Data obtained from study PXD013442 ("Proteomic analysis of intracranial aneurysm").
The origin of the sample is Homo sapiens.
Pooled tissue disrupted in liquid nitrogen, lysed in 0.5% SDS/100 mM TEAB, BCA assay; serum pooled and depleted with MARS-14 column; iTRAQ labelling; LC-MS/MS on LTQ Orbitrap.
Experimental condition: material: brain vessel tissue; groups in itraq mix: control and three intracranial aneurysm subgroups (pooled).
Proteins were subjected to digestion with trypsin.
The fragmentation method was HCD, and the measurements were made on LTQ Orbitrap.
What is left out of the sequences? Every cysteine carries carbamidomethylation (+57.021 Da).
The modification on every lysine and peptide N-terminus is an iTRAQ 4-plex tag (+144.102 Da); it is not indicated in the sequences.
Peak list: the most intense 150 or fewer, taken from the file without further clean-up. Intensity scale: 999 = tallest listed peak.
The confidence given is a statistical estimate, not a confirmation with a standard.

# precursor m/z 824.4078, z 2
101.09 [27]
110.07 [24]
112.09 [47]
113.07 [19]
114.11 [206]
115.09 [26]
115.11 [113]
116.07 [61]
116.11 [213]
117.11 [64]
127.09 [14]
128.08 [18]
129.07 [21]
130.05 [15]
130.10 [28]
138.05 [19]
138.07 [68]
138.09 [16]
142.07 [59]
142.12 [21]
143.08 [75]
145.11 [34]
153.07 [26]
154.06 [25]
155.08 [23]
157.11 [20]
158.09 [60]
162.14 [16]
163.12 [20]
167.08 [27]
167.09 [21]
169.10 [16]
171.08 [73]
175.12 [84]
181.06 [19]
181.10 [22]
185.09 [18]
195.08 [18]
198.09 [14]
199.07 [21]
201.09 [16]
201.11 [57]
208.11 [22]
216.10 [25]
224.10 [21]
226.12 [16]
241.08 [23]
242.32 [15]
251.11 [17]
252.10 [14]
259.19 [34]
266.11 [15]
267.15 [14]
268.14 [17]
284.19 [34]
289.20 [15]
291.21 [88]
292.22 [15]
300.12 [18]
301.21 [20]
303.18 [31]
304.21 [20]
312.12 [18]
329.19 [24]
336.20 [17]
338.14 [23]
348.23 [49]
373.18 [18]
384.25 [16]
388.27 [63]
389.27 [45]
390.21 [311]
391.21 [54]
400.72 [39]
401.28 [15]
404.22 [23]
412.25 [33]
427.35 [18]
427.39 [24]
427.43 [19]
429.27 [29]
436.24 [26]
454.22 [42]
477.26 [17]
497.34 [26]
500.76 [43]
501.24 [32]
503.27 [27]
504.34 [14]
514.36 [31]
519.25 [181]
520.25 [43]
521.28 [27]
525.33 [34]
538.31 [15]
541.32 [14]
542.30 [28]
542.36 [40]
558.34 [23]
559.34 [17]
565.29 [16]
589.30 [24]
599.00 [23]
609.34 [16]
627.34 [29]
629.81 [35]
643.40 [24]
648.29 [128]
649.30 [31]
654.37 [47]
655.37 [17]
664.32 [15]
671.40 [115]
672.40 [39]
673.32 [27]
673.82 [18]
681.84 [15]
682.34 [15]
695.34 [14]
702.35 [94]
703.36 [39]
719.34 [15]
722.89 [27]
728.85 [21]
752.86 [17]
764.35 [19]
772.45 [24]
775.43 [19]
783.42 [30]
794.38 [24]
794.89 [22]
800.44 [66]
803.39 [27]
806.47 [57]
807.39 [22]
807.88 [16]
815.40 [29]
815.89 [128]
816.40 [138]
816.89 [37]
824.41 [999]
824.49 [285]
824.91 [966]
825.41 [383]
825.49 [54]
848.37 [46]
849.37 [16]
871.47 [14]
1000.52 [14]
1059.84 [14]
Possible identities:
  RQLEEAEEESQR | 0.99
PTMs: only the fixed ones
Molecular formula: C63[13C]3H110N21[15N]O27
Calculated mass: 1646.7982 Da
Mass error: +1.7 ppm
Share of listed intensity explained: 64%
Cleavages seen: 11 of 11
Order not shown by the fragments: none
Interpreted peaks:
imm. R-NH3	112.09
reporter	114.11
reporter	115.11
reporter	116.11
reporter	117.11
intact tag	145.11
y1-H2O	157.11
y1-NH3	158.09
y1	175.12
internal SQ-H2O	198.09
internal EA	201.09
internal SQ	216.10
b1	301.21
y2	303.18
y3-NH3	373.18
y3	390.21
y3 isotope	391.21
a2	401.28
b2-NH3	412.25
b2	429.27
b6++	436.24
b7++	500.76
y4-H2O	501.24
a3	514.36
y4	519.25
y4 isotope	520.25
b3-NH3	525.33
b3	542.36
b8++	565.29
b9++	629.81
a4	643.40
y5	648.29
y5 isotope	649.30
b4-NH3	654.37
b10-H2O++	664.32
b4	671.40
b10++	673.32
b10++ isotope	673.82
b11-NH3++	728.85
a5	772.45
b5-NH3	783.42
b5	800.44
precursor-H2O++	815.40
precursor-NH3++	815.89
precursor-NH3++ isotope	816.40
precursor-NH3++ 2nd isotope	816.89
precursor++	824.41
precursor++ isotope	824.91
precursor++ 2nd isotope	825.41
y7	848.37
b6	871.47
b7	1000.52